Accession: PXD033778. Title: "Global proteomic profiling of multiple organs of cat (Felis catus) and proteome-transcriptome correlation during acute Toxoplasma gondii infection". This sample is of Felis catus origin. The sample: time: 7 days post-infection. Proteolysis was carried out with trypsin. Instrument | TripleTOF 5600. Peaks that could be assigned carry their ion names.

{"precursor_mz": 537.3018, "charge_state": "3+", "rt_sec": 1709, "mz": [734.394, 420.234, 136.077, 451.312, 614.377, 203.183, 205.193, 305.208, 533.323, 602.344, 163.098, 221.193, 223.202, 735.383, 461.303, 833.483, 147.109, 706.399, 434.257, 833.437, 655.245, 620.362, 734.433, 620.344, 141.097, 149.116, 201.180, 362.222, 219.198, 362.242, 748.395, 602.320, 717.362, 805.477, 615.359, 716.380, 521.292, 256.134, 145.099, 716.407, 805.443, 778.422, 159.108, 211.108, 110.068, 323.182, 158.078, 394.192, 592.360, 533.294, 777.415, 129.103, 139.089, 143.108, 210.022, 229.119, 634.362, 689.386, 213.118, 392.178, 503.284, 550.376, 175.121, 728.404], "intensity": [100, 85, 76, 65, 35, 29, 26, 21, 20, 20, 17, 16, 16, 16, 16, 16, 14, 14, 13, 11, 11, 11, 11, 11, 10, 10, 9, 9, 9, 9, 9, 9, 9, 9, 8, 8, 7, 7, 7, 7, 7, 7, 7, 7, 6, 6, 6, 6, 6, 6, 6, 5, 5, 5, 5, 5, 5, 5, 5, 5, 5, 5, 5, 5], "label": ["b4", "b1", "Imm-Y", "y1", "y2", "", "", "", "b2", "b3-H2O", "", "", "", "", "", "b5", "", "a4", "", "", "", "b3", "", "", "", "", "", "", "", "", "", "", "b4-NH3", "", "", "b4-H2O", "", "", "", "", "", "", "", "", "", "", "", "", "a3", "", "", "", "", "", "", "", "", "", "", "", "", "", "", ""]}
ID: [+304.2054]-DLSNVYYK[+304.2054]
Confidence: very high
Chemical formula: C60[13C]14H116N16[15N]2O21
Monoisotopic mass: 1608.8973 Da
Taxon: Felis catus
Neutral mass: 1608.884 Da
Order taken from the database: none